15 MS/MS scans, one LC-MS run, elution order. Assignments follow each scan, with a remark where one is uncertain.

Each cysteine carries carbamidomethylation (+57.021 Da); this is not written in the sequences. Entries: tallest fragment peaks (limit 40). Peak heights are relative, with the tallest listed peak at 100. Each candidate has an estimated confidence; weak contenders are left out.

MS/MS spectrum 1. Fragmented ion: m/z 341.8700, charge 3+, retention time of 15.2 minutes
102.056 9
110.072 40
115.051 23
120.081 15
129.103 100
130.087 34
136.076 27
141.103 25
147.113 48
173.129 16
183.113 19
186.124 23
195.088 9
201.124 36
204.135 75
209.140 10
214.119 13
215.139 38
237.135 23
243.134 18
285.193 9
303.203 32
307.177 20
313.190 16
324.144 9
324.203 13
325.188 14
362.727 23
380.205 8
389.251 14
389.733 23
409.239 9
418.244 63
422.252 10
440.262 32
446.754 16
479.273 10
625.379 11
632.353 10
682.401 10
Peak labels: 129.10 = y1-H2O, 204.14 = y2, 147.11 = y1, 110.07 = immonium H, 215.14 = a2, 130.09 = y1-NH3, 440.26 = y4, 303.20 = y3, 186.12 = y2-H2O, 243.13 = b2, 446.75 = y7-H2O++, 682.40 = y5, 479.27 = internal VK(+114.04)H, 422.25 = y4-H2O, 102.06 = immonium E, 285.19 = y3-H2O
Plausible peptides:
1) IEVK(+114.04)HVGK (confidence 98%)
Precursor error: +0.9 ppm | Protein: Large ribosomal subunit protein mL39 (MRPL39, Q9NYK5)

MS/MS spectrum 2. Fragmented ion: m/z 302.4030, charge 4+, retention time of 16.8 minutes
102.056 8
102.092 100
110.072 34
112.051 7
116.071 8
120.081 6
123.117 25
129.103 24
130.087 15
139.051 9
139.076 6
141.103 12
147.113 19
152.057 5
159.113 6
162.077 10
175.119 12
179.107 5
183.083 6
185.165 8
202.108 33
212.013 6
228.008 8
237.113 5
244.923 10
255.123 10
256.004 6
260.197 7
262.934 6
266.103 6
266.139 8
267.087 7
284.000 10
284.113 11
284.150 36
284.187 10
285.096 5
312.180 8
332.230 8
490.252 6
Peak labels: none made
Plausible peptides: not identified

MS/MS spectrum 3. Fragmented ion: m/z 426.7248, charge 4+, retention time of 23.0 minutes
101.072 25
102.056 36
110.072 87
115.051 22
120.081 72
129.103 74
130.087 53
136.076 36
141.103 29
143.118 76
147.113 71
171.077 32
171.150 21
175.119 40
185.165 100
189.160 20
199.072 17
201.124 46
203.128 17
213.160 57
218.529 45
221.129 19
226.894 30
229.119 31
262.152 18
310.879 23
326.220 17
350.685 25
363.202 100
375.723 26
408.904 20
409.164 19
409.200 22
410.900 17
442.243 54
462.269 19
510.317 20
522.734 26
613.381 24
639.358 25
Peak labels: 185.17 = a2, 110.07 = immonium H, 213.16 = b2, 175.12 = y1, 102.06 = immonium E, 613.38 = y4-CH4SO
Plausible peptides:
1) LVVESSTSSHM(+15.99)K(+114.04)IR (confidence 60%)

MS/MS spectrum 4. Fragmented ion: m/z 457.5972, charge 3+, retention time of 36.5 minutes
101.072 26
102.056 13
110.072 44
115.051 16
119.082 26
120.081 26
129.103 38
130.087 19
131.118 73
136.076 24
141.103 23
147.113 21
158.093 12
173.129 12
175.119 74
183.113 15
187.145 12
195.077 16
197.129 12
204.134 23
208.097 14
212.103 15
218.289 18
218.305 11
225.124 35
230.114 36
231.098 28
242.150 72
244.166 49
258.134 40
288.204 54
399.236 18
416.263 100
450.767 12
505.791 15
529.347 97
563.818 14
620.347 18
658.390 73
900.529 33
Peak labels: 416.26 = y3, 529.35 = y4, 175.12 = y1, 658.39 = y5, 242.15 = b2, 288.20 = y2, 230.11 = internal QT, 225.12 = b2-NH3, 900.53 = y6, 101.07 = immonium Q, 620.35 = y9-H2O++, 399.24 = y3-NH3, 212.10 = internal QT-H2O, 505.79 = y7-H2O++, 102.06 = immonium E, 158.09 = y1-NH3, 450.77 = y6++
Plausible peptides:
1) LQTQK(+114.04)ELQLR (confidence 99%)
Precursor error: +1.5 ppm | Protein: Germinal-center associated nuclear protein (MCM3AP, O60318)

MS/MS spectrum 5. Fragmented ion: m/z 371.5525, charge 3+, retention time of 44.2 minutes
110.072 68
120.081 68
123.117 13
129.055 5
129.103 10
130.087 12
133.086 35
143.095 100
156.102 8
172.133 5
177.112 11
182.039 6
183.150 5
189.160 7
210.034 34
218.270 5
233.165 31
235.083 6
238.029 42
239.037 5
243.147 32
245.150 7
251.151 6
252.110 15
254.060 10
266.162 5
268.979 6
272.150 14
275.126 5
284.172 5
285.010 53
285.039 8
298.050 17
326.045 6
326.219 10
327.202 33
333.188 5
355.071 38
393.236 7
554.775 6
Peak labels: none made
Plausible peptides: unidentified

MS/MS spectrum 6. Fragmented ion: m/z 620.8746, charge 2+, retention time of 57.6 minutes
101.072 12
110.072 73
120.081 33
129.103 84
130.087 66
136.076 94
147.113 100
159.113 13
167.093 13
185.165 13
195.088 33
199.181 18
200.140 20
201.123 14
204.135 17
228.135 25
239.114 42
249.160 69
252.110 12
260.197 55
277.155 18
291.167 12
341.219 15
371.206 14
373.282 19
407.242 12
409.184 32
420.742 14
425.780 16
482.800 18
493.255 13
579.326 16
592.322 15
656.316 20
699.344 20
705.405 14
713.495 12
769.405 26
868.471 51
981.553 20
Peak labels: 147.11 = y1, 136.08 = immonium Y, 129.10 = y1-H2O, 110.07 = immonium H, 249.16 = a2, 130.09 = y1-NH3, 260.20 = y2, 868.47 = b7, 769.41 = b6, 228.14 = internal LN, 656.32 = b5, 200.14 = internal LN-CO, 981.55 = b8, 373.28 = y3, 482.80 = y8++, 277.16 = b2, 425.78 = y7++, 341.22 = internal QLV, 493.26 = internal LNHQ, 252.11 = internal NH, 713.50 = y6, 101.07 = immonium Q
Plausible peptides:
1) YLNHQLVIIK (confidence 99%)
Precursor error: +0.6 ppm | Protein: Centrosomal protein of 152 kDa (CEP152, O94986)

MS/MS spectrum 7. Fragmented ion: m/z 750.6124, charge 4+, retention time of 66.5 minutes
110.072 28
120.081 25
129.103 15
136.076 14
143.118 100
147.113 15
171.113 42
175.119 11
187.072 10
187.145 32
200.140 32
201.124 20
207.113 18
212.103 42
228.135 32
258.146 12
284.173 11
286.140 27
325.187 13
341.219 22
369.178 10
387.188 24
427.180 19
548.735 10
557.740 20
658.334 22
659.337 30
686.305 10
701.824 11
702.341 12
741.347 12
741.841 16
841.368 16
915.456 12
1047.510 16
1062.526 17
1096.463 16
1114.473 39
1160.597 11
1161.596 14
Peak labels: 143.12 = a2, 171.11 = b2, 110.07 = immonium H, 120.08 = immonium F, 341.22 = internal LQV, 1062.53 = y9, 129.10 = y1-H2O, 147.11 = y1, 1161.60 = y10, 258.15 = b3, 915.46 = y8, 702.34 = y6
Plausible peptides:
1) AVSFNK(+114.04)SESQEEM(+15.99)LQVFNVETHTSK (confidence 90%)
Precursor error: +7.5 ppm | Protein: HEAT repeat-containing protein 1 (HEATR1, Q9H583)

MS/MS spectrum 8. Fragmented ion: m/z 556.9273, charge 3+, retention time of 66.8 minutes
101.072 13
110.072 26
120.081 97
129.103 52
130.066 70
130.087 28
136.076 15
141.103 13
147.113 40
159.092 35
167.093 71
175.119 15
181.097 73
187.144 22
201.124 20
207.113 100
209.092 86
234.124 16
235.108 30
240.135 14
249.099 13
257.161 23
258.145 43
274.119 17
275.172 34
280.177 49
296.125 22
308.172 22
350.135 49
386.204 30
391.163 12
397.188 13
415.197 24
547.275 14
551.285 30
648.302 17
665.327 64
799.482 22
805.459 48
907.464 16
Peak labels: 120.08 = immonium F, 209.09 = b2-H2O, 665.33 = y5, 129.10 = y1-H2O, 350.14 = internal SFD, 258.15 = y2-NH3, 147.11 = y1, 159.09 = immonium W, 275.17 = y2, 386.20 = y3-H2O, 551.29 = y4, 130.09 = y1-NH3, 257.16 = y2-H2O, 296.13 = b3-H2O, 648.30 = y5-NH3, 907.46 = y6, 547.28 = y7++, 101.07 = immonium Q, 391.16 = internal NFE
Plausible peptides:
1) EPSFDWK(+114.04)NFEQK (confidence 99%)
Precursor error: +1.2 ppm | Protein: DNA-dependent protein kinase catalytic subunit (PRKDC, P78527)

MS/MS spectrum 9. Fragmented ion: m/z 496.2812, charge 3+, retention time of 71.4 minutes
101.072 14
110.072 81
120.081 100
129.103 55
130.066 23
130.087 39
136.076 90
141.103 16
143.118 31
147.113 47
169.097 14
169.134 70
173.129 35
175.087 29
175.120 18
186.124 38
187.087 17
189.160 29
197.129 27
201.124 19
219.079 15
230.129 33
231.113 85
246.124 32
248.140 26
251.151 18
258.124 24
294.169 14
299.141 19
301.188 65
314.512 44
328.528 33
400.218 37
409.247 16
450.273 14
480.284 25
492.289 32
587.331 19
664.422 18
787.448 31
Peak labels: none made
Plausible peptides: no peptide assigned

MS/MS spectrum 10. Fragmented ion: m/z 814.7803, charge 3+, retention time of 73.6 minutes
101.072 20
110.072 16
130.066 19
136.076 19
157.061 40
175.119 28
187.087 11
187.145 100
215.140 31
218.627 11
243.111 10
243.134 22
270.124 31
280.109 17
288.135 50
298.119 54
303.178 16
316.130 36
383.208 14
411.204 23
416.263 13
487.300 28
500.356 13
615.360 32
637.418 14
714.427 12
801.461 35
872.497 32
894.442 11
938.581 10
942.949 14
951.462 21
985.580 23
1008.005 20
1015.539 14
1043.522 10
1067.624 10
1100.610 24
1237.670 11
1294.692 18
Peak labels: none made
Plausible peptides: no confident match

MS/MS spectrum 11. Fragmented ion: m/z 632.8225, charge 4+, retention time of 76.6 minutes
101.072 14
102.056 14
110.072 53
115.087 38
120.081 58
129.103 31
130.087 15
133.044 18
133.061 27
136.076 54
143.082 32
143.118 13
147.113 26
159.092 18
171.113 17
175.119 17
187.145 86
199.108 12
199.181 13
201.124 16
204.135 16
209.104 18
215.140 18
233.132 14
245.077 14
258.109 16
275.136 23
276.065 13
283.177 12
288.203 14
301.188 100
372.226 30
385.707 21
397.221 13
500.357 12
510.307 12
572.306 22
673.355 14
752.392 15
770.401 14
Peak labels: 301.19 = y3, 120.08 = immonium F, 110.07 = immonium H, 115.09 = a2, 143.08 = b2, 129.10 = y1-H2O, 372.23 = y4, 147.11 = y1, 572.31 = y6, 385.71 = y8++, 133.04 = immonium C(cam), 171.11 = internal PT-CO, 258.11 = b3, 201.12 = internal SL, 204.14 = y2, 752.39 = y8-H2O, 130.09 = y1-NH3, 770.40 = y8, 673.36 = y7, 102.06 = immonium E, 276.07 = internal DC, 397.22 = internal PGK(+114.04), 199.11 = internal PT, 510.31 = internal PGK(+114.04)L, 283.18 = y3-H2O
Plausible peptides:
1) AADCPGK(+114.04)LFIFHSSLPTAEAPGK (confidence 90%)
Precursor error: +3.1 ppm | Protein: Protein transport protein Sec24D (SEC24D, O94855)

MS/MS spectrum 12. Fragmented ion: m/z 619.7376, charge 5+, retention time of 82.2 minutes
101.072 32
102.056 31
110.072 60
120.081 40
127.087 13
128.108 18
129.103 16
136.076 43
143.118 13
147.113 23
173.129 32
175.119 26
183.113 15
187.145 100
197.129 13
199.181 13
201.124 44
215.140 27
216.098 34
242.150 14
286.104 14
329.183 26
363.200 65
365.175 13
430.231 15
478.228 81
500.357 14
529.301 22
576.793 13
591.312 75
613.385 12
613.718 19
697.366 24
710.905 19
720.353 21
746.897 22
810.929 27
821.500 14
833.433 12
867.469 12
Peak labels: 478.23 = y4, 591.31 = y5, 363.20 = y3, 110.07 = immonium H, 201.12 = b2, 216.10 = internal SQ, 101.07 = immonium Q, 173.13 = a2, 102.06 = immonium E, 175.12 = y1, 329.18 = internal SQL, 529.30 = b5, 720.35 = y6, 183.11 = b2-H2O, 430.23 = internal TSQL, 242.15 = internal QL, 833.43 = y7
Plausible peptides:
1) VTSQLIPLCHHVALSHIQVQLELDSTR (confidence 90%)
Precursor error: +4.0 ppm | Protein: Molybdenum cofactor biosynthesis protein 1 (MOCS1, Q9NZB8)

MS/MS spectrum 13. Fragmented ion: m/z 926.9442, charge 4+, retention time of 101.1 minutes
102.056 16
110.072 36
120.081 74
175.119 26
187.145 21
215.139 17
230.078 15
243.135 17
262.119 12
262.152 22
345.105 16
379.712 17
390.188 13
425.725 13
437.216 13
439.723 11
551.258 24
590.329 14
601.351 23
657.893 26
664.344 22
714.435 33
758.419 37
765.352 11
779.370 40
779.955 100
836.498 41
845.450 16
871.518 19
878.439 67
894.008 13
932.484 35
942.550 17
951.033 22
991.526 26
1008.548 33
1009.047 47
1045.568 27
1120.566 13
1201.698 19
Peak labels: 120.08 = immonium F, 175.12 = y1, 871.52 = y7, 942.55 = y8, 102.06 = immonium E, 262.12 = b2
Plausible peptides:
1) FNVGEDCPVFDGLFEFCQLSTGGSVAGAVK(+114.04)LNR (confidence 60%)

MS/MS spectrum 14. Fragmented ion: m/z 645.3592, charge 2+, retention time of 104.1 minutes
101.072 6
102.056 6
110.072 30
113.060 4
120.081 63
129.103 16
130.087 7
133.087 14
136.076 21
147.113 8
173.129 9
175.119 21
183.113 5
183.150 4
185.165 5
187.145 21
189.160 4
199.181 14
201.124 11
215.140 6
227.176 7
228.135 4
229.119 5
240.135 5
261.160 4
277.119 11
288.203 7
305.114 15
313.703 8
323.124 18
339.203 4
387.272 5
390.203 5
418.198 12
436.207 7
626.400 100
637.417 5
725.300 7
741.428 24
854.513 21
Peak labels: none made
Plausible peptides: no confident match

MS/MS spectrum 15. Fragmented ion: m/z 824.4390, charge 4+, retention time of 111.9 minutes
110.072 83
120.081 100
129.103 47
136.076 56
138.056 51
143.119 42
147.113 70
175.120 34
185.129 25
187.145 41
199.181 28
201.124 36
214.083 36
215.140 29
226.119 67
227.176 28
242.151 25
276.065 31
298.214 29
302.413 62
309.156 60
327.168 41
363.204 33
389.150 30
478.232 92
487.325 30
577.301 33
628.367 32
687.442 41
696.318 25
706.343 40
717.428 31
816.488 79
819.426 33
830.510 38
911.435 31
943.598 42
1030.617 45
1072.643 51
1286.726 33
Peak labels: 110.07 = immonium H, 816.49 = y7, 147.11 = y1, 129.10 = y1-H2O, 1030.62 = y9, 687.44 = y6, 327.17 = b4-H2O, 187.15 = y3++, 214.08 = b3-H2O, 628.37 = y11++, 389.15 = internal LCD, 487.33 = y4, 298.21 = internal IAI
Plausible peptides:
1) GSSLCDIAILVVDIM(+15.99)HGLEPQTIESINLLK (confidence 60%)

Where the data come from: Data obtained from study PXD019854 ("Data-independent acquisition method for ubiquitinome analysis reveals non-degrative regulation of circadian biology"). Species: Homo sapiens. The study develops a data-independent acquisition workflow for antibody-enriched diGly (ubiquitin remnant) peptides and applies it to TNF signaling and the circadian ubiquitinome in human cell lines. Conditions of this sample: strain: U2OS; material: cells; treatment: MG132 (proteasome inhibitor); dose: 10 µM; time: 4 h; medium: DMEM with 10% fetal bovine serum; extract: diGly (K-ε-GG) antibody enrichment; fraction: pool P2. The proteins were cleaved with trypsin. Instrument = Q Exactive; fragmentation = HCD.